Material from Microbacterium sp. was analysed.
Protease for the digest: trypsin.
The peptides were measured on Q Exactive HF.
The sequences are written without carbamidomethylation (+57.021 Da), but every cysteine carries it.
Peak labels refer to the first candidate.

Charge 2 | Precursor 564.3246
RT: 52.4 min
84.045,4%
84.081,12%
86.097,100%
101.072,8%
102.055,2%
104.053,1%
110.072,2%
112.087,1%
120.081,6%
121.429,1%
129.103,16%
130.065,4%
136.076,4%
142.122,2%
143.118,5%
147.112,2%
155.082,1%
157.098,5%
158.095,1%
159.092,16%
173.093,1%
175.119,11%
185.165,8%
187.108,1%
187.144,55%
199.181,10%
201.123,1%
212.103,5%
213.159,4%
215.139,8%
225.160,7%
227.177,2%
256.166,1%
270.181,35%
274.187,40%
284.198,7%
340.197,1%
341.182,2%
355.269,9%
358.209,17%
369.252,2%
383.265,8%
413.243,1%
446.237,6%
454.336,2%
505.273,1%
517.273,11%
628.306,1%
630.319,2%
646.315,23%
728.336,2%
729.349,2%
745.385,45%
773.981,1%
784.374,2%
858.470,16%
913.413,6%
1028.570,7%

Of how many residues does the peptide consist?
Residue count: 11.

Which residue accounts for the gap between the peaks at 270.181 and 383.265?
The match is leucine or isoleucine (L/I): gap 113.084, residue mass 113.084.

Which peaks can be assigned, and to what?
175.119 = y1, 274.187 = y2, 446.237 = y4, 517.273 = y5, 646.315 = y6, 745.385 = y7, 858.470 = y8, 1028.570 = y10, 157.098 = b2, 270.181 = b3, 383.265 = b4, 158.095 = y1-NH3, 628.306 = y6-H2O, 129.103 = a2, 355.269 = a4, 185.165 = IV-CO internal, 199.181 = LI-CO internal, 213.159 = IV internal, 227.177 = LI internal, 284.198 = GLI internal, 84.045 = immonium E-H2O, 86.097 = immonium L/I, 102.055 = immonium E, 112.087 = immonium R-NH3

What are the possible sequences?
VGLIVEAGDVR
Assignment confidence: 99%
Alternatives: n/a

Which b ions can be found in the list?
b2, b3 and b4.

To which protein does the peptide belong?
Glutamate synthase (MLI01_18760, A0A4Y4B5C8, Microbacterium maritypicum), residues 664 to 674; number of other genes with the same peptide: 1.